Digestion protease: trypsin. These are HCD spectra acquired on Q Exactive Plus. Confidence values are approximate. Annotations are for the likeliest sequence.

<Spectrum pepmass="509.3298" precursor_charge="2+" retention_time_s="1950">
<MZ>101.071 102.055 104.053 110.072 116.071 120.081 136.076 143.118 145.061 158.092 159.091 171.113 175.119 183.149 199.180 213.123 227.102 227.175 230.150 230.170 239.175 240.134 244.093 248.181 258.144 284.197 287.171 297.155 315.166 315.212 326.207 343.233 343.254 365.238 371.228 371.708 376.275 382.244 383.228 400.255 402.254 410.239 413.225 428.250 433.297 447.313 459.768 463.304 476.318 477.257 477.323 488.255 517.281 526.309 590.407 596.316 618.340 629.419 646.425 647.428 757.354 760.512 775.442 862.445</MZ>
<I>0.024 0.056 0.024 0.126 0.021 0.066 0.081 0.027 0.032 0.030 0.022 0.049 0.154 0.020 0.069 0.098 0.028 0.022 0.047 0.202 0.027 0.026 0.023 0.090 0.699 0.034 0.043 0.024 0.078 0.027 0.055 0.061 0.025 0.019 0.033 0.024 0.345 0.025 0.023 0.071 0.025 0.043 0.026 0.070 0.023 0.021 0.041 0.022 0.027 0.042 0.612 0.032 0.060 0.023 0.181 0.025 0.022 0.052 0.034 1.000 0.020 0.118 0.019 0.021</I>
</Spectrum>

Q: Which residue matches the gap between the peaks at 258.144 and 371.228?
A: Observed difference: 113.084. Matching residue: leucine or isoleucine (L/I). Residue mass: 113.084.

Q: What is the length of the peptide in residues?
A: Its length is 8 residues.

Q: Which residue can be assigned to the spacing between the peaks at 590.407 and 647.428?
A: Delta = 57.021; match: glycine (G) (residue mass 57.021).

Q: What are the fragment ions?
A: {"y(1)+": 376.28, "y(2)+": 477.32, "y(3)+": 590.41, "y(4)+": 647.43, "y(5)+": 760.51, "b(2)+": 145.06, "b(3)+": 258.14, "b(4)+": 371.23, "b(5)+": 428.25, "y(4)-H2O+": 629.42, "y(4)-H2O++": 315.21, "b(3)-H2O+": 240.13, "b(5)-H2O+": 410.24, "a(3)+": 230.15, "a(4)+": 343.23, "a(5)+": 400.26, "internal GL-CO": 143.12, "internal GL": 171.11, "internal LI-CO": 199.18, "internal LI": 227.18, "internal GLI": 284.20, "intact tag": 230.17}

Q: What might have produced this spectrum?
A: SGLIGLTK[+229.1629] (99%)

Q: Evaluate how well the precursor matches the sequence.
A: The calculated m/z comes out at 509.3289, for an error of +1.7 ppm.

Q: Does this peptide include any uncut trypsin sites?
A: Zero missed sites.